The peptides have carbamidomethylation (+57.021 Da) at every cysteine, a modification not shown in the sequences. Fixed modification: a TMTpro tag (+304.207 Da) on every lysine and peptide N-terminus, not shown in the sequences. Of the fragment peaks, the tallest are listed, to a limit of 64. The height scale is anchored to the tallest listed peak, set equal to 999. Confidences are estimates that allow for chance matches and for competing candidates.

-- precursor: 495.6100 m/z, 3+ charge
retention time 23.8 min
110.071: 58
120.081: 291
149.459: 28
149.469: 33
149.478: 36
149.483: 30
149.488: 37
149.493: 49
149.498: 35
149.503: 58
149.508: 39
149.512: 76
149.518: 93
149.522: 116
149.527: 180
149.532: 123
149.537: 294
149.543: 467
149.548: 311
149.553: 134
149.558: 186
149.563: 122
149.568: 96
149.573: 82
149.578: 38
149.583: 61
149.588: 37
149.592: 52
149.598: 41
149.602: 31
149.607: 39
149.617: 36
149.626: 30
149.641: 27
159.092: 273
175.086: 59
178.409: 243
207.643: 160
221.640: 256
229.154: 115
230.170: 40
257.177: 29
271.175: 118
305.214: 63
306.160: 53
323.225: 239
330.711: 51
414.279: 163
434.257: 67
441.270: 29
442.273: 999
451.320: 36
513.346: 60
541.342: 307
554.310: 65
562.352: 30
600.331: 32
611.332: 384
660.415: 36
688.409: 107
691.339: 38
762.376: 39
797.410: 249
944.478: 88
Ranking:
#1 VHFCADK [low, 60%]
#2 HVFCADK [very low, 10%]
The peaks leave doubt about the order of one residue pair.
Precursor neutral mass: 1483.808 Da
Peak labels, taking the likeliest candidate:
mz,ion
541.342,b2+
120.081,imm. F
797.410,y4+
271.175,b2++
688.409,b3+
944.478,y5+
305.214,cleaved tag
513.346,a2+
110.071,imm. H
660.415,a3+
451.320,y1+

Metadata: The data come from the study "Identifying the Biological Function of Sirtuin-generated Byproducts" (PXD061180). The biological material was derived from Homo sapiens. Conditions of this sample: strain: HCT116; material: cell lysate; extract: soluble fraction after 48-58 °C heat gradient; multiplexed treatments: water control, O-acetyl-ADP-ribose, ADP-ribose, nicotinamide, NAD, AMP (1 mM each). The proteins underwent trypsin digestion. Recorded with HCD fragmentation (instrument: Orbitrap Fusion Lumos).